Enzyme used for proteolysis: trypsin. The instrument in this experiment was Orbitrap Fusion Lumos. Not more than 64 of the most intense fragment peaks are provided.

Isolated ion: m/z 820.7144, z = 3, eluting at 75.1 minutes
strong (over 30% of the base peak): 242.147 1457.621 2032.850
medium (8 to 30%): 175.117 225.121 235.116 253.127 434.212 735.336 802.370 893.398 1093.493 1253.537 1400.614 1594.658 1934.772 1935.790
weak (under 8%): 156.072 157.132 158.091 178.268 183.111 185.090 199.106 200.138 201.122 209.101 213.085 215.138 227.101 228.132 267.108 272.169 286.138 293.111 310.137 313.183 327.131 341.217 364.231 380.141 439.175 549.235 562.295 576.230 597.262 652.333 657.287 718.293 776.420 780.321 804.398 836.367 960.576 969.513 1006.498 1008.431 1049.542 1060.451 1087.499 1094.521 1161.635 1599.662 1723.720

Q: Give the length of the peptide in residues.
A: 22 residues.

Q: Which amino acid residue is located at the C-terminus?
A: R = arginine.

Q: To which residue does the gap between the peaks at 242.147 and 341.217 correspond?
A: Taking the difference yields 99.070, in agreement with valine (V), residue mass 99.068.

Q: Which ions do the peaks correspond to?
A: 158.09 [y1-NH3] | 175.12 [y1] | 183.11 [int SL-H2O] | 185.09 [int SP] | 200.14 [int QV-CO] | 201.12 [int SL] | 209.10 [y3-NH3^2] | 213.09 [int PD] | 225.12 [b2-NH3] | 228.13 [int QV] | 242.15 [b2] | 310.14 [int PPD] | 341.22 [b3] | 434.21 [y3] | 439.18 [int PPDE] | 549.24 [y4] | 576.23 [int PPDEH] | 735.34 [y6] | 836.37 [y7] | 893.40 [y8] | 1006.50 [y9] | 1008.43 [y18-NH3^2] | 1060.45 [y19^2] | 1253.54 [y11] | 1400.61 [y12] | 1457.62 [y13] | 1594.66 [y14] | 1723.72 [y15] | 1935.79 [y17] | 2032.85 [y18]

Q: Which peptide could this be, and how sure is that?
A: IQVSPPDEHGFC(+57.02)SLGTSVDC(+57.02)VR
Match confidence: 99%